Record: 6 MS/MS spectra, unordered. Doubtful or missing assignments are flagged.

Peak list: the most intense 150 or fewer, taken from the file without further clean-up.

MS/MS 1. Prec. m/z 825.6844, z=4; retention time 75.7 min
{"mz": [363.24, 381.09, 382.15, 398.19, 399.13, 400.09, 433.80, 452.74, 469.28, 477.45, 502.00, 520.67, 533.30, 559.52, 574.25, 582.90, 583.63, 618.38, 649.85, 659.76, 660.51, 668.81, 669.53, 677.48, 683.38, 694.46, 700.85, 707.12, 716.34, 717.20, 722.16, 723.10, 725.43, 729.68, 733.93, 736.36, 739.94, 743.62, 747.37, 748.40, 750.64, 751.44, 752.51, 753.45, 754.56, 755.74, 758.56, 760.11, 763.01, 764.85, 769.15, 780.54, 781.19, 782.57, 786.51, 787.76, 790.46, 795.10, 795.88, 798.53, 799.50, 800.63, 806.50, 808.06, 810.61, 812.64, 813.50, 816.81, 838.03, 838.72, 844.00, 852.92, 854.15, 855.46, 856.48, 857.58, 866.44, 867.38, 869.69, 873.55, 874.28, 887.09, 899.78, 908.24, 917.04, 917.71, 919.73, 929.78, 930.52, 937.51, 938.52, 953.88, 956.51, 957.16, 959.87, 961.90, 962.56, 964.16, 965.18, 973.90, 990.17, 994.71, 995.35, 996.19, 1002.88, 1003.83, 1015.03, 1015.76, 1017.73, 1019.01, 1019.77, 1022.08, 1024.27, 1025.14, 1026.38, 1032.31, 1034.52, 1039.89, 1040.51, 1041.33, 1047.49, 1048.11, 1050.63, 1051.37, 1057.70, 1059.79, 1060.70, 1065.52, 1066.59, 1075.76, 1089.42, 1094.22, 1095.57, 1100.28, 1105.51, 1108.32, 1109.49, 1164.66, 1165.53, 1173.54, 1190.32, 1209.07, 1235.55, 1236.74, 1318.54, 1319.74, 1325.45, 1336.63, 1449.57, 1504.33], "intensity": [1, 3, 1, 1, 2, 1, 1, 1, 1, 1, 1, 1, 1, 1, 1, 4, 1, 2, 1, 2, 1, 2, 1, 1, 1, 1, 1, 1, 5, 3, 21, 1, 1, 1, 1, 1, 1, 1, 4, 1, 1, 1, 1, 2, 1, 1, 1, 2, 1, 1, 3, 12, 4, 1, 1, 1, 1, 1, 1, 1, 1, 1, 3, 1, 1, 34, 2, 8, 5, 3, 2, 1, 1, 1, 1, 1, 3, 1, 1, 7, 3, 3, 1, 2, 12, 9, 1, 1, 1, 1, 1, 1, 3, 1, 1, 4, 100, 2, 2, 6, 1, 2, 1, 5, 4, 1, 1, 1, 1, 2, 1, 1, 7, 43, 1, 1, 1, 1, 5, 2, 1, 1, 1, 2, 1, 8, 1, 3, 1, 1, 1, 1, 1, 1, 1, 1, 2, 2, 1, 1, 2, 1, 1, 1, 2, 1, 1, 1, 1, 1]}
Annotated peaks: y15++ (780.54) | y17++ (873.55) | y18++ (917.04) | y20++ (1024.27) | y21++ (1059.79) | y28+++ (962.56) | y30+++ (1025.14) | b8-H2O+ (866.44) | b10-H2O+ (1065.52) | b8-H2O+ M+1 (867.38) | b10-H2O+ M+1 (1066.59)
Candidate sequences:
  QVSTPEEIAQVATISAN[+0.9840]GDKAIGDLIAEAMKK: good

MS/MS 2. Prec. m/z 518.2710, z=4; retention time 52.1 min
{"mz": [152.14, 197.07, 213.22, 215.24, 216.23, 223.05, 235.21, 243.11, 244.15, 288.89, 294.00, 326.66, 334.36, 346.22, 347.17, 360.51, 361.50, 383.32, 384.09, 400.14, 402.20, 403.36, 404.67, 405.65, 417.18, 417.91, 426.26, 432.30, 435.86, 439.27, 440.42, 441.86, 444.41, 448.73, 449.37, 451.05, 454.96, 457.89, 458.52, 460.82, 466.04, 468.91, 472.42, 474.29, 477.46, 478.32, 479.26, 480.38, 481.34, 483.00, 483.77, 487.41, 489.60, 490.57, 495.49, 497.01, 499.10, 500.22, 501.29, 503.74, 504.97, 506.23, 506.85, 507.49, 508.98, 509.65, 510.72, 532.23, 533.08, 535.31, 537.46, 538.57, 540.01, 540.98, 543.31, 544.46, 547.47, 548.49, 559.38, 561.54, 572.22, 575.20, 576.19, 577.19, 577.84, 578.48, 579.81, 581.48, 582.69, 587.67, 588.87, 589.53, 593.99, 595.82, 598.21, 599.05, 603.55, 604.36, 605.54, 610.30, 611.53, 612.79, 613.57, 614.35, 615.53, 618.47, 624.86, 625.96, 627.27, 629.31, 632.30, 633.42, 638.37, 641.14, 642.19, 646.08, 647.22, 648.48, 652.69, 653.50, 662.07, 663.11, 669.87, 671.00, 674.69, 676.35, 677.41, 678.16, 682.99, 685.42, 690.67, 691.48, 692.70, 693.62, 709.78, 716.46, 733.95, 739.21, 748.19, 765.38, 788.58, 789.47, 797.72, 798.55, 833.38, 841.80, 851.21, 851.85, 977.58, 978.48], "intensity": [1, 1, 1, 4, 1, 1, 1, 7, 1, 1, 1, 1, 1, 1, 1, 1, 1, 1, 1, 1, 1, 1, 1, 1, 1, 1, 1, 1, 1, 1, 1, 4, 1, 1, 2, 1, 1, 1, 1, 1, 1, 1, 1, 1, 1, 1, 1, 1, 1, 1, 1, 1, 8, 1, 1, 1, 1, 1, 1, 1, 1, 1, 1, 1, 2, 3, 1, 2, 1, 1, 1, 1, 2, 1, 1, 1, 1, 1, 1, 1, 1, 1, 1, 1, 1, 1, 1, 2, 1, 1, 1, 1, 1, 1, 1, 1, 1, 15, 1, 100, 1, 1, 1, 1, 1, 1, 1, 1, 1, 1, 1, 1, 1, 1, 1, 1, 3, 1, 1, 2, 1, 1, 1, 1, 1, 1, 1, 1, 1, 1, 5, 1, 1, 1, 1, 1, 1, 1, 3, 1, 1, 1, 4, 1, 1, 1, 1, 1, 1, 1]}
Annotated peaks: y9++ (489.60) | y10++ (540.01) | y12+++ (441.86) | y13++ (690.67) | y15++ (797.72) | y17+++ (610.30) | b2+ (243.11) | a2+ (215.24) | y11-H2O++ or y17-H2O+++ (604.36)
Candidate sequences:
  LEPHVN[+0.9840]GPFTPDLAHPISK: good

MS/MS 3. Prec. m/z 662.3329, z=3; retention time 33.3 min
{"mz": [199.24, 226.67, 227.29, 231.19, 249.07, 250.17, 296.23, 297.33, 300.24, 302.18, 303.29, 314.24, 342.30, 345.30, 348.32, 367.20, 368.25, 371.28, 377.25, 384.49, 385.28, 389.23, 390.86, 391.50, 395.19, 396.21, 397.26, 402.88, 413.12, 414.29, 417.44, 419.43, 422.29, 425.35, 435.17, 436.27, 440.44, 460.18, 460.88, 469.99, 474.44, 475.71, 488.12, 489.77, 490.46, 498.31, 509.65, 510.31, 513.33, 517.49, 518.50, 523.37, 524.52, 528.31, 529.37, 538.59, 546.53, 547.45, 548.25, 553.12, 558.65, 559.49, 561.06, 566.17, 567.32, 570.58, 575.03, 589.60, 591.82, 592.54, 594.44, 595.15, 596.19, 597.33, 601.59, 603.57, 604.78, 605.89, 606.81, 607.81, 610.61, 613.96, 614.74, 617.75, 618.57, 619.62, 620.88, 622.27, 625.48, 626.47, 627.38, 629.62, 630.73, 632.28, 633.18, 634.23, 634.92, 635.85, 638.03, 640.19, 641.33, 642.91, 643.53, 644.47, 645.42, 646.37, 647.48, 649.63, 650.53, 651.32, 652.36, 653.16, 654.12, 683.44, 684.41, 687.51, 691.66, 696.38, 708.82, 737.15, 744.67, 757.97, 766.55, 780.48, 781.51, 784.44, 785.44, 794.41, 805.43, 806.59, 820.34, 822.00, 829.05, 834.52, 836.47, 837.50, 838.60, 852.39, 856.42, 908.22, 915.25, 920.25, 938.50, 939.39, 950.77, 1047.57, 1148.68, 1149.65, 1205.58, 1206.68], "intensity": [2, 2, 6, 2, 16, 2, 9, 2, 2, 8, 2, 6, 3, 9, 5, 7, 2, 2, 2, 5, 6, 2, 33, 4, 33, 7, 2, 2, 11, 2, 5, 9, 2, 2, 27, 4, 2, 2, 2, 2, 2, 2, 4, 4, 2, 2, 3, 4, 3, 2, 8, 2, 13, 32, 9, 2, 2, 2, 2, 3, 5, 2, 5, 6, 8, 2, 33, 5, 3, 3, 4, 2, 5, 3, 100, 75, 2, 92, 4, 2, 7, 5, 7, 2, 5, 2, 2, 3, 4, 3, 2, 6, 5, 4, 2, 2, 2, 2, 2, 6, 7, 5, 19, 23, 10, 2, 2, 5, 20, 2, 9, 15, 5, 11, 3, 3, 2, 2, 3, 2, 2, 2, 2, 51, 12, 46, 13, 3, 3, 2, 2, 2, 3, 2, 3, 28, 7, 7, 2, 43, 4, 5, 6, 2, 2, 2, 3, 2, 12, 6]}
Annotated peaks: y5+ (513.33) | y7+ (683.44) | y8+ (780.48) | y8++ (390.86) | y9+ (837.50) | y9++ (419.43) | y11+ (1047.57) | y11++ (524.52) | y13++ (601.59) | y19++ (908.22) | y19+++ (605.89) | b5++ (249.07) | b8+ (784.44) | b10+ (938.50) | b12+ (1148.68) | b12++ (575.03) | b13+ (1205.58) | b13++ (603.57) | y7+ M+1 (684.41) | y8+ M+1 (781.51) | y9+ M+1 (838.60) | b10+ M+1 (939.39) | b12+ M+1 (1149.65) | b13+ M+1 (1206.68)
Candidate sequences:
  GLP[+15.9949]GRDGDPGPIGPP[+15.9949]GPSGPR: tentative
  GLP[+15.9949]GRDGDPGPIGPPGP[+15.9949]SGPR: speculative

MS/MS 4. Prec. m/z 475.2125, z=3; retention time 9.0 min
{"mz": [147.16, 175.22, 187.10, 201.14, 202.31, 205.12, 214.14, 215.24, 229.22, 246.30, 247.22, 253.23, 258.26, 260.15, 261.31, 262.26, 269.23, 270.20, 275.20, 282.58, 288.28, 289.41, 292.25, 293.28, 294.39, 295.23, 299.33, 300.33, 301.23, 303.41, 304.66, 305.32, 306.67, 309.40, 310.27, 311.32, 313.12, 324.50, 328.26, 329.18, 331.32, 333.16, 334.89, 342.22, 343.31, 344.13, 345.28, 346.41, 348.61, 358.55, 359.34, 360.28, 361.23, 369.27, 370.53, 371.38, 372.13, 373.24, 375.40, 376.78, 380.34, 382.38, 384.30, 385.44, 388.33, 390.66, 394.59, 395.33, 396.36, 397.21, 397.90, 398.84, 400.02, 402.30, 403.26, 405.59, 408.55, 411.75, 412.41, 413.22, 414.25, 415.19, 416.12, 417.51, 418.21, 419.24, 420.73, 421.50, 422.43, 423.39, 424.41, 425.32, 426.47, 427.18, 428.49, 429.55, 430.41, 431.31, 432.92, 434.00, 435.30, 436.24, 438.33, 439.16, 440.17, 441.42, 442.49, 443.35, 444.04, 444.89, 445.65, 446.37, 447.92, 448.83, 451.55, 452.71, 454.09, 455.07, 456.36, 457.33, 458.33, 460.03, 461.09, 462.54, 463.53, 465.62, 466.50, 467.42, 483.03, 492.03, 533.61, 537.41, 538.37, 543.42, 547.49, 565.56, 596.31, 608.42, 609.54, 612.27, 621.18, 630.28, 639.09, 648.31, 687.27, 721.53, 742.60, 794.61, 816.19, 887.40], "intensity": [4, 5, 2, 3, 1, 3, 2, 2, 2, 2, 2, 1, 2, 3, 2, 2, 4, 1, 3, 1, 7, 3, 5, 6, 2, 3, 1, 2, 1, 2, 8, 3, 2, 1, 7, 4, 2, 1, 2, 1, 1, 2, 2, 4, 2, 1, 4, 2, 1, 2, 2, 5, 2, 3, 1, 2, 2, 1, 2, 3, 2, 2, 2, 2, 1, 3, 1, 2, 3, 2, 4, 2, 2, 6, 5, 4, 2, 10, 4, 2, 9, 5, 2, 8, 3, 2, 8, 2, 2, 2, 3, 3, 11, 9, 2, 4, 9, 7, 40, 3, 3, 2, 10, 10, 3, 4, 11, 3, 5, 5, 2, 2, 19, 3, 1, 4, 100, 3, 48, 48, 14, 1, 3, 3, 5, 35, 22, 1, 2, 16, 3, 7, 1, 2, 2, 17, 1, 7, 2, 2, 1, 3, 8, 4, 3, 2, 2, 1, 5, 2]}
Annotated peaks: y1+ (147.16) | y2+ (310.27) | y3+ (438.33) | y4+ (537.41) | y5+ (608.42) | y9++ (492.03) | y10++ (565.56) | b2+ (295.23) | b6+ (687.27) | b8+ (887.40) | b11++ (639.09) | a3+ (414.25) | y4+ M+1 (538.37) | y5+ M+1 (609.54)
Candidate sequences:
  M[+31.9898]MM[+15.9949]TSGEAVKYK: tentative
  MM[+31.9898]M[+15.9949]TSGEAVKYK: tentative

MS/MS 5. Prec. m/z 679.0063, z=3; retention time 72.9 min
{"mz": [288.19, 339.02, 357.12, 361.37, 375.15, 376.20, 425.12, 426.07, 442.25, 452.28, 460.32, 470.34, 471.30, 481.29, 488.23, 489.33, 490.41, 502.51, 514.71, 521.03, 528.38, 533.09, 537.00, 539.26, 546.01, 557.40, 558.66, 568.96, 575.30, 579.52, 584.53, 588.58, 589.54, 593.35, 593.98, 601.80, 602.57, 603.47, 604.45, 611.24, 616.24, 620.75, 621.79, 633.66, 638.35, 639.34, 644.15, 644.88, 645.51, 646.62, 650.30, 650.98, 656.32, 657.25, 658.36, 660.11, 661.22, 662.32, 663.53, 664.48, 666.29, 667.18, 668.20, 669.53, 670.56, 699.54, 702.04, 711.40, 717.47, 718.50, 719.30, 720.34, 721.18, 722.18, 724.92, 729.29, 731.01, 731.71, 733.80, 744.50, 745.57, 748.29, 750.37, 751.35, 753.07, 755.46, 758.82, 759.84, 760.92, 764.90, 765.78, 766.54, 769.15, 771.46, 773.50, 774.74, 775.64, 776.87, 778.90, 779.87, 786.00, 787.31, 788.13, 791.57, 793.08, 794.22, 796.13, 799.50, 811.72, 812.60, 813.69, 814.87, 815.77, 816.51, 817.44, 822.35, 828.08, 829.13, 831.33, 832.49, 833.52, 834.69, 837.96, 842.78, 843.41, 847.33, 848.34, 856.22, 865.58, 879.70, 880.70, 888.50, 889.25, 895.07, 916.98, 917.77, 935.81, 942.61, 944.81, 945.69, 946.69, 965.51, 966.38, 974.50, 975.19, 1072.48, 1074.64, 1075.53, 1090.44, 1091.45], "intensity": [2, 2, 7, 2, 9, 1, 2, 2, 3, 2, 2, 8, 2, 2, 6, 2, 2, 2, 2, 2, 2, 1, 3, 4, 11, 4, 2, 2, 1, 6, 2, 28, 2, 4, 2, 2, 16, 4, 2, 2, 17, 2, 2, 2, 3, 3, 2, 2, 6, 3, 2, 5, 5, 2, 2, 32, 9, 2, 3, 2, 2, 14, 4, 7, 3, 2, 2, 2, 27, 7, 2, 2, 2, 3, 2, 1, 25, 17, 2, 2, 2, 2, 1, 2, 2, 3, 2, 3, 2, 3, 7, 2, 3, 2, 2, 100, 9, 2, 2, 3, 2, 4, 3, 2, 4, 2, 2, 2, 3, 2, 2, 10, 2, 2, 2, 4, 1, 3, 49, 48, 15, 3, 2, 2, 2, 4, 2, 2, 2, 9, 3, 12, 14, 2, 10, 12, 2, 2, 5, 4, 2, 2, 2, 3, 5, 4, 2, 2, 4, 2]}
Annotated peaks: y3+ (361.37) | y4+ (490.41) | y7+ (717.47) | y10+ (1074.64) | y11++ (616.24) | y13++ (731.01) | y14++ (774.74) | y15++ (831.33) | y17++ (916.98) | b4+ (375.15) | b5+ (488.23) | b10+ (1090.44) | b10++ (546.01) | b11++ (602.57) | b12++ (660.11) | b17-H2O++ or y16-H2O++ (879.70) | y16++ or b17++ (888.50) | b4+ M+1 (376.20) | b5+ M+1 (489.33) | y7+ M+1 (718.50) | y10+ M+1 (1075.53) | b10+ M+1 (1091.45)
Candidate sequences:
  SN[+0.9840]GDLSVMREIDGGLETIK: good

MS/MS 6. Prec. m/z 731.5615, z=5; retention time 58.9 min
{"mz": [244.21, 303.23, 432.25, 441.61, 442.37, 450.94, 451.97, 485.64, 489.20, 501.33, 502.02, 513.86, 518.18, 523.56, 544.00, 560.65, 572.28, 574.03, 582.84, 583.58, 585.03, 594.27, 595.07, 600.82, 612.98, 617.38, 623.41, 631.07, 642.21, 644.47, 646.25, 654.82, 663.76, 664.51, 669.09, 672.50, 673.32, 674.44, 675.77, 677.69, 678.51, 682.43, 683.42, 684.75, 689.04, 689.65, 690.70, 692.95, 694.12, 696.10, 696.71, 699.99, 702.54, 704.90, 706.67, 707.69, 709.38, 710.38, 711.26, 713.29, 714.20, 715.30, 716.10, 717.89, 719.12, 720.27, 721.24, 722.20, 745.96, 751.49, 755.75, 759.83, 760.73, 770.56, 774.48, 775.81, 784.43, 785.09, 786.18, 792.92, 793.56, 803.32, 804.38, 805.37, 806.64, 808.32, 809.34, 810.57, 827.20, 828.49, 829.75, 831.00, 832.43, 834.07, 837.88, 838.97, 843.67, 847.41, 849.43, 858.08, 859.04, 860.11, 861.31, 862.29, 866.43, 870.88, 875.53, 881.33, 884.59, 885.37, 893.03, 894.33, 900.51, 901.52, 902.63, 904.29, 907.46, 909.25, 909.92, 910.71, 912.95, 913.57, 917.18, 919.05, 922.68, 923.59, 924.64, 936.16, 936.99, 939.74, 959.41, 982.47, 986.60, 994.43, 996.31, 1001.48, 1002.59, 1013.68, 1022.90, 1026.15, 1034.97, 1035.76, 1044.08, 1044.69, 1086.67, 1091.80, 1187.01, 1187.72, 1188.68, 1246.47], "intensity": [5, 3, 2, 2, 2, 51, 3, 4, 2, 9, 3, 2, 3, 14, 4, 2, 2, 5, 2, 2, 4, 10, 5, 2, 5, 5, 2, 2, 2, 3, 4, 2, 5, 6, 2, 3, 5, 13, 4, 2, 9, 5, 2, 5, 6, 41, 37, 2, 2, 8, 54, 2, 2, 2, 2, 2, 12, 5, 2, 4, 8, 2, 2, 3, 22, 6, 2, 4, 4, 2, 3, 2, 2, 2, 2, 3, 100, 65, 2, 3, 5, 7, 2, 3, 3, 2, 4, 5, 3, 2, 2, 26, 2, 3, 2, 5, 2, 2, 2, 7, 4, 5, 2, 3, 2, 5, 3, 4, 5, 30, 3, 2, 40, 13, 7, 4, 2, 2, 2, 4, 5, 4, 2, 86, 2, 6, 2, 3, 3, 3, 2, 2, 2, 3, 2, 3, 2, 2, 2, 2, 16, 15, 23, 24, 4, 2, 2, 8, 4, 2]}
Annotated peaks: y2+ (303.23) | y3+ (432.25) | y5+ (617.38) | y6+ (674.44) | y7+ (803.32) | y8+ (900.51) | y8++ (450.94) | y9+ (1001.48) | y9++ (501.33) | y12++ (696.10) | y19++ (1044.08) | y19+++ (696.71) | b5+ (518.18) | b6+ (646.25) | b7+ (809.34) | b12++ (678.51) | b14++ (784.43) | b23+++ (831.00) | b24+++ (885.37) | y19-H2O++ (1034.97) | b17++ or b25+++ (919.05) | y7+ M+1 (804.38) | y8+ M+1 (901.52) | y9+ M+1 (1002.59)
Candidate sequences:
  HAHGDQYKATDMVIPGN[+0.9840]GKLELIYTPEGGQEQR: good

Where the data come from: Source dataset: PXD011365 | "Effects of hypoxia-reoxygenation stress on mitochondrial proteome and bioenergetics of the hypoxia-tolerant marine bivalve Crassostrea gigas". The sample material stems from Magallana gigas. The enzyme used for digestion was trypsin. Fragmented by CID. Fragment tolerance: 0.5 m/z.